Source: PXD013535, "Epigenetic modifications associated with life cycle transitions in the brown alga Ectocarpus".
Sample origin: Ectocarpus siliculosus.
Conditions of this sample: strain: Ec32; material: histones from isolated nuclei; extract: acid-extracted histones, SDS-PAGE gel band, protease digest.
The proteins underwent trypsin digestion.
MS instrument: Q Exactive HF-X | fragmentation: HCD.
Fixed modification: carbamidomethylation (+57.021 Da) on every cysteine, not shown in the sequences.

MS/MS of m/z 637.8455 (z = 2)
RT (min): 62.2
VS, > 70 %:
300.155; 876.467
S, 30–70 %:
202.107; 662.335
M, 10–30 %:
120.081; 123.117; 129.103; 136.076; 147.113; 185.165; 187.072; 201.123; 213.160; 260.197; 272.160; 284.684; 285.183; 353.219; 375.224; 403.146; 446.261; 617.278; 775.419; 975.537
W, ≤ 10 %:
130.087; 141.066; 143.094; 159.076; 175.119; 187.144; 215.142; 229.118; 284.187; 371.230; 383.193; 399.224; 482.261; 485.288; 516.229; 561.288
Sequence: ADLVTITDADIK
Match confidence: very strong
Competing matches: none in contention
Molecular formula: C55H95N13O21
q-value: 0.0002
Protein match: CbbX (cbbX, D1J7C8)
Protein positions: 284-295
Taxon: Ectocarpus siliculosus
Peak identities: y1 (147.113) | y2 (260.197) | y3 (375.224) | y4 (446.261) | y5 (561.288) | y6 (662.335) | y7 (775.419) | y8 (876.467) | y9 (975.537) | b2 (187.072) | b3 (300.155) | b4 (399.224) | y1-H2O (129.103) | y1-NH3 (130.087) | b5-H2O (482.261) | a2 (159.076) | a3 (272.160) | a4 (371.230) | int. LV-CO (185.165) | int. VT (201.123) | int. LV (213.160) | int. DL (229.118) | int. TDAD (403.146)